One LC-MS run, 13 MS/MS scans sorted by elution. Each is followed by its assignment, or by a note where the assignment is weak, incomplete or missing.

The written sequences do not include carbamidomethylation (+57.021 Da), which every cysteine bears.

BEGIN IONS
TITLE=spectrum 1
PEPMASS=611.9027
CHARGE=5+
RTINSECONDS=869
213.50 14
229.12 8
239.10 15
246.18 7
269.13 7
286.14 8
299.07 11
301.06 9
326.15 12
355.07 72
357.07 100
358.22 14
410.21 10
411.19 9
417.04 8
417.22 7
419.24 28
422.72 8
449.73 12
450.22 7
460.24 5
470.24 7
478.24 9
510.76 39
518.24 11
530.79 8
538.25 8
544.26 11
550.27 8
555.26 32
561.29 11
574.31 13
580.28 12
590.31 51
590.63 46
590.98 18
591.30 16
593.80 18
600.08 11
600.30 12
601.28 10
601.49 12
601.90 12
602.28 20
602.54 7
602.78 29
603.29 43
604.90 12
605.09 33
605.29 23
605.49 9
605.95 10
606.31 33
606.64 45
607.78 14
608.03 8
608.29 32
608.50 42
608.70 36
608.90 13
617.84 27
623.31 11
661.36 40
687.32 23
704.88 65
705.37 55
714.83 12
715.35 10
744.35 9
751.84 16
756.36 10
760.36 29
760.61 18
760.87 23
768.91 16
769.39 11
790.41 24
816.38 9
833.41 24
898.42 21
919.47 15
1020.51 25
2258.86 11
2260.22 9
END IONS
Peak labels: y3 +PFR = 419.24, y5 +EL = 661.36, y6 +E = 790.41, y7 +E = 919.47, y7++ = 460.24, y12++ = 687.32, precursor-H2O^5 = 608.29, precursor-NH3^5 = 608.50, precursor-NH3^5 iso1 = 608.70, precursor-NH3^5 iso2 = 608.90
First choice: IFVALFDYDPVSMSPNPDAGEEELPFR - low, 60%
Measured neutral mass: 3054.477 Da

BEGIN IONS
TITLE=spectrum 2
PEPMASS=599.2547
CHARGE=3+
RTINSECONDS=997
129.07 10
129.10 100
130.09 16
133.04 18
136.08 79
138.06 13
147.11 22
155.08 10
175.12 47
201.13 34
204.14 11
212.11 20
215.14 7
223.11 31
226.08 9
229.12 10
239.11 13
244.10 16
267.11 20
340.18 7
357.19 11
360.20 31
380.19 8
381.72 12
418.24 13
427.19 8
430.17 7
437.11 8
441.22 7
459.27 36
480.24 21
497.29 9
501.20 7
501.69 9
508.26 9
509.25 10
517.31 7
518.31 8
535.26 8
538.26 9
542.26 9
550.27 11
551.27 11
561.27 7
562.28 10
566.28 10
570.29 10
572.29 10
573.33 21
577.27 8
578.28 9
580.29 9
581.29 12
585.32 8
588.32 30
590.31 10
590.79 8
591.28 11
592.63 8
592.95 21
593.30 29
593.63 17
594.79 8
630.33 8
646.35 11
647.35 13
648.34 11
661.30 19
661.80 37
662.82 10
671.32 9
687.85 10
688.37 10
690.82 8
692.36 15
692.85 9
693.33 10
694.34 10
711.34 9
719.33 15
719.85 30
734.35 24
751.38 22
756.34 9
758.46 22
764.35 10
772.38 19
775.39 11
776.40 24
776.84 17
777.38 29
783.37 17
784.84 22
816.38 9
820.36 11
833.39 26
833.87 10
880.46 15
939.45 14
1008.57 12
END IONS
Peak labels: no assignments
First choice: unassigned
Measured neutral mass: 1794.742 Da

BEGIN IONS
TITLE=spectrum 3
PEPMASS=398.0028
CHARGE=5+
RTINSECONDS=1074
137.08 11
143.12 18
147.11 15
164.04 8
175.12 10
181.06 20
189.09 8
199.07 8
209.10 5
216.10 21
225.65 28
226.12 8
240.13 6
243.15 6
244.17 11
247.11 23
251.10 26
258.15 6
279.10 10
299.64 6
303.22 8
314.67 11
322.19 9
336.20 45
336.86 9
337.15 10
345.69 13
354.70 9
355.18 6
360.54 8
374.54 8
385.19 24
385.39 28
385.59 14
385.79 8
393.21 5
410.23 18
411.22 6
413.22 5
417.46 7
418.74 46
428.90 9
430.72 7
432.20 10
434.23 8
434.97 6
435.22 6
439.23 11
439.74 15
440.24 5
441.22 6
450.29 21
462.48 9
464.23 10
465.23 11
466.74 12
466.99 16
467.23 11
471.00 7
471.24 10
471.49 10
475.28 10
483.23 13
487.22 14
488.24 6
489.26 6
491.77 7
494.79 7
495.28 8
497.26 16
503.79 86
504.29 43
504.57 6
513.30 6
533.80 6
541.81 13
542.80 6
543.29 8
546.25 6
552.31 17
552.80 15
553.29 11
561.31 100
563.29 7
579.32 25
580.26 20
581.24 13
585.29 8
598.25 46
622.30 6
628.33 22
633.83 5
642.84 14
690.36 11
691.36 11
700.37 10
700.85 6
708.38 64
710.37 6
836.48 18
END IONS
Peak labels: no assignments
First choice: unidentified
Measured neutral mass: 1984.978 Da

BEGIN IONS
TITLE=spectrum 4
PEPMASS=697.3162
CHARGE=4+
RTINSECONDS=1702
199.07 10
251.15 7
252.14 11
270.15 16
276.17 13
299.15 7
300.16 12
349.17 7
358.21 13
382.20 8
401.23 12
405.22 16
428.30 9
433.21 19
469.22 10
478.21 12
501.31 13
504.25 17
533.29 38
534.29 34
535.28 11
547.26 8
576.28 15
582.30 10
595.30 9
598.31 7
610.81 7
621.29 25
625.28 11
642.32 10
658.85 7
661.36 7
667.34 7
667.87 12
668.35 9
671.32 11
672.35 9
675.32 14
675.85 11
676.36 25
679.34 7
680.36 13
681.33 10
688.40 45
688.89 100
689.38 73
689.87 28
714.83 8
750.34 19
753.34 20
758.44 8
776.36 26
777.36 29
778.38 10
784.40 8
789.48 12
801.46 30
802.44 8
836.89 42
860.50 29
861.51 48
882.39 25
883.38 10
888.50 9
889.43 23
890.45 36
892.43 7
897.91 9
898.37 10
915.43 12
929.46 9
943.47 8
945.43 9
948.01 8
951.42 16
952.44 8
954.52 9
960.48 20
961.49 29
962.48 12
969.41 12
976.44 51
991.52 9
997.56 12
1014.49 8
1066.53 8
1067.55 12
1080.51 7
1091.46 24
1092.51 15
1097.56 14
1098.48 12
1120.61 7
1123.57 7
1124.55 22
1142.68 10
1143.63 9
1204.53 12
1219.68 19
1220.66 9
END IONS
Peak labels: no assignments
First choice: unidentified
Measured neutral mass: 2785.236 Da

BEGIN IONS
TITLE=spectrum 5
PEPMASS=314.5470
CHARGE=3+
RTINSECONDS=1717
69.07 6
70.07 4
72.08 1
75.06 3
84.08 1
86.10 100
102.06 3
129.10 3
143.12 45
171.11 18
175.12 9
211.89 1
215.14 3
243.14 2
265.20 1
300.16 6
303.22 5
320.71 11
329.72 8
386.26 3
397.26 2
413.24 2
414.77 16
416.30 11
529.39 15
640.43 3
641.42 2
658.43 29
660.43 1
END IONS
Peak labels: no assignments
First choice: not identified
Measured neutral mass: 940.619 Da

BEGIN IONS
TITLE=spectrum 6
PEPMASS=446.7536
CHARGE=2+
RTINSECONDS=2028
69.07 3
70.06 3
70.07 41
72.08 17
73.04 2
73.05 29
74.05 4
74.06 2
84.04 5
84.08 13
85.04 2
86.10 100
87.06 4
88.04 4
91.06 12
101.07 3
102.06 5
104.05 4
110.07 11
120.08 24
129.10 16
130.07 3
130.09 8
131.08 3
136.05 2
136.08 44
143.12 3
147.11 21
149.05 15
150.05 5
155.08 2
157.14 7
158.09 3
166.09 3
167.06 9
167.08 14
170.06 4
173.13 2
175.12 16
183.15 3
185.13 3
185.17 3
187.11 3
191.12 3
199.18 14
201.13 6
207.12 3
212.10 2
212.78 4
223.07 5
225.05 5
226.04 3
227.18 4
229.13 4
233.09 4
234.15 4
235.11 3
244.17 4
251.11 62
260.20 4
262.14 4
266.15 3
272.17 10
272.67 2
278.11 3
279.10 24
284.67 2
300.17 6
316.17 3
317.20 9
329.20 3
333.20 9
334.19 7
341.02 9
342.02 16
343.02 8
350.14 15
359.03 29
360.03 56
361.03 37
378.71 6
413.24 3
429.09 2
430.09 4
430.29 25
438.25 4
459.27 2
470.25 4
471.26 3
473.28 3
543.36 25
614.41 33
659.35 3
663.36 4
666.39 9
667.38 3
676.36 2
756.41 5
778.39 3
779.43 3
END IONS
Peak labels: no assignments
First choice: unidentified
Measured neutral mass: 891.493 Da

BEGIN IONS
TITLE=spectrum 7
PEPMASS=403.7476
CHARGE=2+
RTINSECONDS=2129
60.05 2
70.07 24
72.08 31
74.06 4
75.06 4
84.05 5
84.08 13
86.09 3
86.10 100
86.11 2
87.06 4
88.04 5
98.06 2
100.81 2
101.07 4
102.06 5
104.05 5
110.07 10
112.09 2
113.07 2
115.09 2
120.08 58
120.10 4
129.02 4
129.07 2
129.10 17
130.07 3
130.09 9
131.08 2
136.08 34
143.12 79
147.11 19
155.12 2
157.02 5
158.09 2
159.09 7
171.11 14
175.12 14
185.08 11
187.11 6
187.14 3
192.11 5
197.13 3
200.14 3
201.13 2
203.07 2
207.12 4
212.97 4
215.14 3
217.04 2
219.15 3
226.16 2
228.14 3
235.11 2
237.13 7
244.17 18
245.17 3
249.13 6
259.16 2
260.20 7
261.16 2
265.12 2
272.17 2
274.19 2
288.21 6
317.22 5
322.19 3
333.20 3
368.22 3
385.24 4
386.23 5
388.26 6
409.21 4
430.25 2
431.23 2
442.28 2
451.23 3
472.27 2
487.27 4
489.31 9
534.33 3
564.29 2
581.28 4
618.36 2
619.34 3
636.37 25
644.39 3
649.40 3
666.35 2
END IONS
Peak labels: y1 +K = 147.11, y2 +L = 260.20, y3 +G = 317.22, y4 +A = 388.26, y5 +T = 489.31, y6 +F = 636.37, b2 +GI = 171.11, y1-H2O = 129.10, y1-NH3 = 130.09, y6-H2O = 618.36, a2 = 143.12, internal AG-CO = 101.07, internal AG = 129.07, internal FT = 249.13, imm. T = 74.06, imm. K-NH3 = 84.08, imm. L/I = 86.10, imm. F = 120.08
First choice: GIFTAGLK - high, 90%
Modified residues: none; Elemental formula: C38H63N9O10; Share of listed intensity explained: 53%; Bonds covered: 6 of 7; Measured neutral mass: 805.481 Da

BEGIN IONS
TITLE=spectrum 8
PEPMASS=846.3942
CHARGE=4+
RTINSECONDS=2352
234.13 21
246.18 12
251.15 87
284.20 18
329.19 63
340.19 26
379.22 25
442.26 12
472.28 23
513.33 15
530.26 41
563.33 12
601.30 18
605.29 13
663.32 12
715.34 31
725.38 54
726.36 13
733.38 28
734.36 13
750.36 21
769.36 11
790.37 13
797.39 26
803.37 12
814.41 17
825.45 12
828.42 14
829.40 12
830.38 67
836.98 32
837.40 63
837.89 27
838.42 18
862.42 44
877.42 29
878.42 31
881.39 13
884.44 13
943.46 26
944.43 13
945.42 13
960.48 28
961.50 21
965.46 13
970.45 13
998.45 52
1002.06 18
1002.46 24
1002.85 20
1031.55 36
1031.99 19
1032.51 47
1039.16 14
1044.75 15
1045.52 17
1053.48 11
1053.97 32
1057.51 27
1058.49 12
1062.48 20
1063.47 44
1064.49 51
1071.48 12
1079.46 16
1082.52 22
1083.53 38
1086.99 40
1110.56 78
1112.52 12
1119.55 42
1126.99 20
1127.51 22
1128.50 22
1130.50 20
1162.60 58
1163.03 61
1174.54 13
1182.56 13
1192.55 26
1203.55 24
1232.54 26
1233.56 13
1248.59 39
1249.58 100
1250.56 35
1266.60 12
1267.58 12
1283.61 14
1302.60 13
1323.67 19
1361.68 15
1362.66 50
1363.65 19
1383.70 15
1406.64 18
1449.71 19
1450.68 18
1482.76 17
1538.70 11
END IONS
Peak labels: y5 = 663.32, y6 +S = 750.36, y7 +S = 837.40, y8 +Q = 965.46, y15++ = 881.39, y16++ +Q = 945.42, y19++ +PSV = 1086.99, y20++ +S = 1130.50, y22++ +GF = 1232.54, y9-NH3 = 1062.48
First choice: FGSSPLDQSGFSPSVQSHSHSFNQSSSSQWR - high, 90%
Modified residues: none; Elemental formula: C145H208N44O51; Share of listed intensity explained: 9%; Bonds covered: 9 of 30; Measured neutral mass: 3381.548 Da

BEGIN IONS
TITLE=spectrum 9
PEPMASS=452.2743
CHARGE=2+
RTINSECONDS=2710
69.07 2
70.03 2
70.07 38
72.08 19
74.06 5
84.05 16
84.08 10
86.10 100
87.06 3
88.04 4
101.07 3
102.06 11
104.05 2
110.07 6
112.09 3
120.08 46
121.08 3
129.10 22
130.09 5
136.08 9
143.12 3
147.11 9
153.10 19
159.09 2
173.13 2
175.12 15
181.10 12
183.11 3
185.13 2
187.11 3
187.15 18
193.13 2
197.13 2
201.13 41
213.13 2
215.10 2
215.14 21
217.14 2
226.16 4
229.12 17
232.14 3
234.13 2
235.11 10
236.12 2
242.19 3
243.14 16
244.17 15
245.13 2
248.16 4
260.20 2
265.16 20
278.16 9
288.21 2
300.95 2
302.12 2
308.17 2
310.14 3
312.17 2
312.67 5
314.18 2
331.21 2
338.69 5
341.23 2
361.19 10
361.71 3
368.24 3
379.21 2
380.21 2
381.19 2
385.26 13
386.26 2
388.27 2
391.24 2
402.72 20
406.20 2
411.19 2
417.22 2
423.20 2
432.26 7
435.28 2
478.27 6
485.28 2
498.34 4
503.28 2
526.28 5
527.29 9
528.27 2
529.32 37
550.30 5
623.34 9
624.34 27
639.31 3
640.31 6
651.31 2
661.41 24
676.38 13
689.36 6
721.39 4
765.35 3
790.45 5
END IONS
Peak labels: no assignments
First choice: none found
Measured neutral mass: 902.534 Da

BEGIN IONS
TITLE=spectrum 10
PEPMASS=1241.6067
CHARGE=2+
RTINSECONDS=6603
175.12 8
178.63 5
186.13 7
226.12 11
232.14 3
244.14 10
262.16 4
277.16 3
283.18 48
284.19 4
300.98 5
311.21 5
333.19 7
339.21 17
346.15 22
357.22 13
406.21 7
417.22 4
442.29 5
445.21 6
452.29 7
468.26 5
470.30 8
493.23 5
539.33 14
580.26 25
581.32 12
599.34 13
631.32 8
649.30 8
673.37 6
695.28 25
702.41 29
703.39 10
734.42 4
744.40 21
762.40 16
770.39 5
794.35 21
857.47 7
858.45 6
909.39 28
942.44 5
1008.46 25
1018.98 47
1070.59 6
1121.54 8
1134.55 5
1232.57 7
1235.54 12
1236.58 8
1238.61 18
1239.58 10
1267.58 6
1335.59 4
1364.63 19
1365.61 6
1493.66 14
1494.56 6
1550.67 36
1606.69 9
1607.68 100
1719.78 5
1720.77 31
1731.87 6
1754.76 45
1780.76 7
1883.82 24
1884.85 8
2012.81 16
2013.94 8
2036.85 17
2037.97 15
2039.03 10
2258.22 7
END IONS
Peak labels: no assignments
First choice: no reliable match
Measured neutral mass: 2481.199 Da

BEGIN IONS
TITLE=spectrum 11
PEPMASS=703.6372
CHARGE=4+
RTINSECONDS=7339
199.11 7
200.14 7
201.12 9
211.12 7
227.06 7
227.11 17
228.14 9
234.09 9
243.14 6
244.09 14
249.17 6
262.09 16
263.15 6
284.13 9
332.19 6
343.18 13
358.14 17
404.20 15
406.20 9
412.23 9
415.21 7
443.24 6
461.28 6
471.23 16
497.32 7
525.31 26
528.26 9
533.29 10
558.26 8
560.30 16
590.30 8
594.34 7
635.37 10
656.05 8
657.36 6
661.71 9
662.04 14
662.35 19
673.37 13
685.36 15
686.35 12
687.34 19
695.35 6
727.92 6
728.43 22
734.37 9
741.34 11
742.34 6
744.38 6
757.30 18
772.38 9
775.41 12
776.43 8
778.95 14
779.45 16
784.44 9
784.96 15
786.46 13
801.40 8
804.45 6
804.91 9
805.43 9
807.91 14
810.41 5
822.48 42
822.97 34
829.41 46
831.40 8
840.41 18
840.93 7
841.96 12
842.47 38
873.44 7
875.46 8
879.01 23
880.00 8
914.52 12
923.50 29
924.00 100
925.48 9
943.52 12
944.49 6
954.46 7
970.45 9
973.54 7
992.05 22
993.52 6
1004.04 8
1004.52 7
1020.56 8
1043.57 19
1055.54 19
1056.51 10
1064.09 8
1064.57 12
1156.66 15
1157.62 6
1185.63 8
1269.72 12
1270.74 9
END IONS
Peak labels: y3 +PCK = 404.20, y4 +R = 560.30, y5 +L = 673.37, y6 +I = 786.46, y7 +Q = 914.52, y8 +E = 1043.57, y9 +L = 1156.66, y10 +L = 1269.72, y10++ = 635.37, y12++ +SV = 728.43, y13++ +T = 778.95, y14++ +S = 822.48, y15++ +L = 879.01, y16++ +E = 943.52, y17++ +P = 992.05, y17+++ = 661.71, y18++ +G = 1020.56, y19++ +S = 1064.09, b2 +AR = 228.14, b4 +PS = 412.23, b5 +L = 525.31, b6 +C = 685.36, b6++ = 343.18, b7 +S = 772.38, b8 +G = 829.41, b8++ = 415.21, b10++ +PE = 528.26, b2-NH3 = 211.12, b8-H2O++ = 406.20, b19-H2O++ = 1004.52, a5 = 497.32, y17+++ iso1 = 662.04, y13++ iso1 = 779.45
First choice: ARPSLCSGPELSTSVLLEQILRPCK - very high, 99%
Modified residues: only the fixed ones; Elemental formula: C120H207N35O38S2; Share of listed intensity explained: 38%; Bonds covered: 19 of 24; Measured neutral mass: 2810.520 Da

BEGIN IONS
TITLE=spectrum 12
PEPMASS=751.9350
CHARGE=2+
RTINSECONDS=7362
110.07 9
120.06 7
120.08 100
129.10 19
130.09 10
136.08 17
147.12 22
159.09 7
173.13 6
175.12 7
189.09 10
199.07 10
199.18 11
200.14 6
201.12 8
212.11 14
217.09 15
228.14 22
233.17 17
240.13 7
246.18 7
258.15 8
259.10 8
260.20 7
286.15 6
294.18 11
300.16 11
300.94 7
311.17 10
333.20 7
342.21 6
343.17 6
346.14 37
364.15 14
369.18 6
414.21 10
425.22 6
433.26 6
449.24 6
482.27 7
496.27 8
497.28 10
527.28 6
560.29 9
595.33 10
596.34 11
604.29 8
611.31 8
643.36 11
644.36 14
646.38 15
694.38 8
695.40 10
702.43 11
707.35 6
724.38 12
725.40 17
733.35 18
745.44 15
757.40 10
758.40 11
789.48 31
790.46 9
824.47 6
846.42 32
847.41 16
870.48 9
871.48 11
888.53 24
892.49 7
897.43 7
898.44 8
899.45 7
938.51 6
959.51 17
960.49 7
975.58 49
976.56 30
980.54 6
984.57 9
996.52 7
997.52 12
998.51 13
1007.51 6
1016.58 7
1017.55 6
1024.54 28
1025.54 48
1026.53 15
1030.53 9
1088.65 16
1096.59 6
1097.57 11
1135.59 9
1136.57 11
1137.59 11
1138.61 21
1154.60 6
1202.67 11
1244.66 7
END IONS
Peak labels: no assignments
First choice: no reliable match
Measured neutral mass: 1501.855 Da

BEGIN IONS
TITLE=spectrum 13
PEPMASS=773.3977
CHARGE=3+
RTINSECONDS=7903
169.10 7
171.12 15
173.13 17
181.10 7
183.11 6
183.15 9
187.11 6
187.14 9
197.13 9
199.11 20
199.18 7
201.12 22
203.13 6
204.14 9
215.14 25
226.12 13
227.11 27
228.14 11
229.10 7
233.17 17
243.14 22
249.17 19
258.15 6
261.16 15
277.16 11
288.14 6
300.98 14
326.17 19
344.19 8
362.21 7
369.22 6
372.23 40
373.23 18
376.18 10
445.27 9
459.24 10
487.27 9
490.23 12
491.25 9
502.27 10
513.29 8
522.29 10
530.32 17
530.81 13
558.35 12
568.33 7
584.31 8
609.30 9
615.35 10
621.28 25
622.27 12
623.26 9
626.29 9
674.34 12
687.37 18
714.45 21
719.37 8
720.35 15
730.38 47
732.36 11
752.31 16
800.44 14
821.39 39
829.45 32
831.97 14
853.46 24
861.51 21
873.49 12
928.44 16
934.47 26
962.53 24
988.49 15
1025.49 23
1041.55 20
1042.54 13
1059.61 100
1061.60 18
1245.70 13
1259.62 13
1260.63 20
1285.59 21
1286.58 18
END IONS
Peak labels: y2 +GK = 204.14, y4 +GD = 376.18, y5 +N = 490.23, y7 +VM = 720.35, y8 +T = 821.39, y9 +L = 934.47, y12 +PEV = 1259.62, b9 = 988.49, b12 +APE = 1285.59, y2-NH3 = 187.11, a2 = 183.15
First choice: LPIGTPDYMAPEVLTVMNGDGK - high, 90%
Modified residues: none; Elemental formula: C102H164N24O33S2; Share of listed intensity explained: 13%; Bonds covered: 9 of 21; Measured neutral mass: 2317.171 Da

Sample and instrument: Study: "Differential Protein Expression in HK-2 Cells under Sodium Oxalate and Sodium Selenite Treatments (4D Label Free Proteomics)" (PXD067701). Origin (species): Homo sapiens. Experimental condition: strain: HK-2; material: cells. Digested with trypsin. Instrument used: Q Exactive. Fragmentation used: HCD.